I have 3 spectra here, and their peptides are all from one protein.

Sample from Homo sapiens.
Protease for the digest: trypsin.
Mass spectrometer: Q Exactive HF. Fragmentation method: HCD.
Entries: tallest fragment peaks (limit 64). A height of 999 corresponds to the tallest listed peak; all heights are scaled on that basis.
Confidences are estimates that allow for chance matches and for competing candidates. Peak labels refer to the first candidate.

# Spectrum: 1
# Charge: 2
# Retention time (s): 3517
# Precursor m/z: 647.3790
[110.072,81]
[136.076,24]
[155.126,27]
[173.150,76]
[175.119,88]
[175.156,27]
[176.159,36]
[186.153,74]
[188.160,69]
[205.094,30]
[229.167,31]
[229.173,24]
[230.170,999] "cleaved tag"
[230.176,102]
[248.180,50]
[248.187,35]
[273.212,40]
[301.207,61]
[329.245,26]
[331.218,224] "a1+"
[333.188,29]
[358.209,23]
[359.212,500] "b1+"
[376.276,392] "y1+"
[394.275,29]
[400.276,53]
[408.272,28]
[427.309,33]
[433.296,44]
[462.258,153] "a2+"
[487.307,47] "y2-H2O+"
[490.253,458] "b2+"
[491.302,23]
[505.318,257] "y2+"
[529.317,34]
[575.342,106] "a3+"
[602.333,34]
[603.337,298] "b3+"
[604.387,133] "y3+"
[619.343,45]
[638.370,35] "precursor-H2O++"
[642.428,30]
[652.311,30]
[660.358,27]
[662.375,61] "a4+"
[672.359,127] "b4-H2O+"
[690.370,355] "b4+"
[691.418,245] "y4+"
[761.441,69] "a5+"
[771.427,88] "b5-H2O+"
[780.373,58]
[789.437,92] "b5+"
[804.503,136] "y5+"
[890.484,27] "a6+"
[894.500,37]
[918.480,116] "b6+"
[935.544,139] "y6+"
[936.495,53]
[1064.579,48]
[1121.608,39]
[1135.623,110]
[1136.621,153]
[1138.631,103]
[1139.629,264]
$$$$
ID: [+229.1629]-EMLSVEK[+229.1629], secure, 99%

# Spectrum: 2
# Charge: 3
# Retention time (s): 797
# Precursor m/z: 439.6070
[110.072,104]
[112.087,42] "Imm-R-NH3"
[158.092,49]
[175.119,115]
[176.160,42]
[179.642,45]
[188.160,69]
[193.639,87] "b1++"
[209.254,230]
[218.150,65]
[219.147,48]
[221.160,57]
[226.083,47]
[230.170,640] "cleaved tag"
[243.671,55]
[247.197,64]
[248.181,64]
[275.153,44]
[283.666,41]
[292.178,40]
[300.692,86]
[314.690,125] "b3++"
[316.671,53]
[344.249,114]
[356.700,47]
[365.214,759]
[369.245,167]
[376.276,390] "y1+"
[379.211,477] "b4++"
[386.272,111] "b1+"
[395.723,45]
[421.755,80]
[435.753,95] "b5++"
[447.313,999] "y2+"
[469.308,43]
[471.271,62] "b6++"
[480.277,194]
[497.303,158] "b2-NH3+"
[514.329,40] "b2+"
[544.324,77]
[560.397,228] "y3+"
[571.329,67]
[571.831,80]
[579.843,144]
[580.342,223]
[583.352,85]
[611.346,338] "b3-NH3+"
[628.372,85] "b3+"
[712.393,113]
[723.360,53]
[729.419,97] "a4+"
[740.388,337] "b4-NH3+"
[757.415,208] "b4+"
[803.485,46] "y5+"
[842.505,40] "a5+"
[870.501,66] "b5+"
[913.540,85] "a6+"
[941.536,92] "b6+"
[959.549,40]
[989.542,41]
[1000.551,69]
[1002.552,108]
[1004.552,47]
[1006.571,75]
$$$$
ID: [+229.1629]-RQNEIAK[+229.1629], secure, 99%

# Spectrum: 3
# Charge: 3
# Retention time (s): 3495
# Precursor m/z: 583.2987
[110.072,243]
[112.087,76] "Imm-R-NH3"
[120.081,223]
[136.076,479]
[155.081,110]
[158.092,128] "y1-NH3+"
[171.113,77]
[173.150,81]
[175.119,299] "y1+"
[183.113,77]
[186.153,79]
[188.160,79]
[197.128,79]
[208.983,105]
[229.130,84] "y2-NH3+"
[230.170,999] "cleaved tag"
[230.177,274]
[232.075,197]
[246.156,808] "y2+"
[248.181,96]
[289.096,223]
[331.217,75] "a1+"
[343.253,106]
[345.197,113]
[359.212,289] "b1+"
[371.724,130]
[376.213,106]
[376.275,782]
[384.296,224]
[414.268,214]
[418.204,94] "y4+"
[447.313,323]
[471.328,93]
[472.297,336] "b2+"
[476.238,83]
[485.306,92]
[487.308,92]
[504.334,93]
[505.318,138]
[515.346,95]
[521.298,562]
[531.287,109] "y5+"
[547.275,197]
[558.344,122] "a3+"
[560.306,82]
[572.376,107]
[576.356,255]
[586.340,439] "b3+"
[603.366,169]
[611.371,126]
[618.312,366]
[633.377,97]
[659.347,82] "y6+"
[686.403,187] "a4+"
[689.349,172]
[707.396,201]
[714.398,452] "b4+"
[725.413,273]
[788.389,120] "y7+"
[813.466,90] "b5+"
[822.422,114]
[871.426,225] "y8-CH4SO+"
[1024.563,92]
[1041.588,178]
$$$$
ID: [+229.1629]-ELNQVM[+15.9949]EQLGDAR, secure, 99%

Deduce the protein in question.
Structural maintenance of chromosomes protein 1A (SMC1A, Q14683).

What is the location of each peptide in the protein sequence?
EMLSVEK (339-345), ELNQVMEQLGDAR (476-488), RQNEIAK (799-805).

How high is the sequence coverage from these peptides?
Out of 1233 residues, 27; that is 2%.